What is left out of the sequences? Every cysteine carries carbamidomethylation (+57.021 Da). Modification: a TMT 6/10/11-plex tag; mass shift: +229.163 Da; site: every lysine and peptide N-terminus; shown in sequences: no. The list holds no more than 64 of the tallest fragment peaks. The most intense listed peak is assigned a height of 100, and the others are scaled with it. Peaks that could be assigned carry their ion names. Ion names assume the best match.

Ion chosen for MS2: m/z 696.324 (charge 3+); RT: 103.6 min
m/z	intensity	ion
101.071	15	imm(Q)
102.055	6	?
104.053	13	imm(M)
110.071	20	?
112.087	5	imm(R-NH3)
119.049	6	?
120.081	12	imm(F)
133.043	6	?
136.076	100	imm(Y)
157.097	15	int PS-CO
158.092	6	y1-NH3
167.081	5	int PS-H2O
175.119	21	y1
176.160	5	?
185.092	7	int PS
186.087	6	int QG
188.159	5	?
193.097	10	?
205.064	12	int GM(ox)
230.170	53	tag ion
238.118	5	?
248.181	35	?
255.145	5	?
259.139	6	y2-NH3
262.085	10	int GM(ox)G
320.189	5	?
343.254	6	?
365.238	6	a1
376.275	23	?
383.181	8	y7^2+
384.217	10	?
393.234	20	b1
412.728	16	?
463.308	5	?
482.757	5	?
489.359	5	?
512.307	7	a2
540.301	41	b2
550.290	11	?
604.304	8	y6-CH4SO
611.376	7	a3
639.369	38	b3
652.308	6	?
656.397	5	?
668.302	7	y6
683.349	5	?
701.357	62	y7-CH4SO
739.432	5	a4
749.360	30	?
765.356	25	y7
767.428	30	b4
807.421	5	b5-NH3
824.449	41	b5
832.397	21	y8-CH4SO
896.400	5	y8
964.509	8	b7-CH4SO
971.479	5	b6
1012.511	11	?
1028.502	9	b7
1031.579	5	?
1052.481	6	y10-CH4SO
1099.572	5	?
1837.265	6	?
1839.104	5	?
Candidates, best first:
  YFVQGM(ox)GYMPSASM(ox)TR | 75%
  YFVQGM(ox)GYM(ox)PSASMTR | 20%
The peaks do not settle the modification site.
From protein: Protein NDRG1 (Ndrg1, Q62433)
Position in protein: 307-322
Organism: Mus musculus

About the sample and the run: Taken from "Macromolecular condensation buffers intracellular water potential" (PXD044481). The sample was sourced from Mus musculus. The sample: material: primary lung fibroblasts; tmt channels: control, hypoosmotic, hyperosmotic, low temperature, high temperature (duplicates) mixed in one run. Digestion was done with trypsin. Setup: Q Exactive, HCD.